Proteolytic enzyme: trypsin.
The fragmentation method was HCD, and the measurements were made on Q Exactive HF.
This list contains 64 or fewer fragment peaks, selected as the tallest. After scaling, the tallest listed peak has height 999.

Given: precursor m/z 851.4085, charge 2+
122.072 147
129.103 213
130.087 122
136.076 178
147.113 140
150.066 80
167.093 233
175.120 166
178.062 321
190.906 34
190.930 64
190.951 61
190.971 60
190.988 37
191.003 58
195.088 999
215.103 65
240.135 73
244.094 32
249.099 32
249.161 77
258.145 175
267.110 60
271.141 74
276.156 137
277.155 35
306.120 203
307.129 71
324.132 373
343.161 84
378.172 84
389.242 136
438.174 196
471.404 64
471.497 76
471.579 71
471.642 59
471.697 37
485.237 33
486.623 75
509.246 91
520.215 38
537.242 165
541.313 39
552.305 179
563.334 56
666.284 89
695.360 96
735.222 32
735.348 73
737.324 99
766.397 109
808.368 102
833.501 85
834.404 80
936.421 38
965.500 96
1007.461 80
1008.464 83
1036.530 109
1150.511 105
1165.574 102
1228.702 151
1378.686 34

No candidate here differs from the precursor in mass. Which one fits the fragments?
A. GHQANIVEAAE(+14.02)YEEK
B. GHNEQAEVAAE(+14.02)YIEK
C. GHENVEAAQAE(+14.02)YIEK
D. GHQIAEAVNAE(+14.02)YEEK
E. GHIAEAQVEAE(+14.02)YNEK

C: GHENVEAAQAE(+14.02)YIEK. Ion matches (b and y): 3 for A, 11 for B, 20 for C, 3 for D and 3 for E.

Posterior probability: 90%
Fragment annotation: y1 at 147.11, y2 at 276.16, y3 at 389.24, y4 at 552.31, y5 at 695.36, y6 at 766.40, y8 at 965.50, y9 at 1036.53, y10 at 1165.57, y12 at 1378.69, b2 at 195.09, b3 at 324.13, b4 at 438.17, b5 at 537.24, b6 at 666.28, b7 at 737.32, b8 at 808.37, b9 at 936.42, b10 at 1007.46, b11 at 1150.51, y1-18 at 129.10, y1-17 at 130.09, y2-18 at 258.15, b3-18 at 306.12, b5-17 at 520.22, a2 at 167.09, a5 at 509.25, internal-AE(+14.02) at 215.10, internal-EN at 244.09, internal-HE-18 at 249.10, internal-YI-28 at 249.16, internal-HE at 267.11, internal-AAQ at 271.14, internal-YI at 277.16, internal-E(+14.02)Y at 307.13, internal-ENV at 343.16, imm. Y at 136.08, b10 13C at 1008.46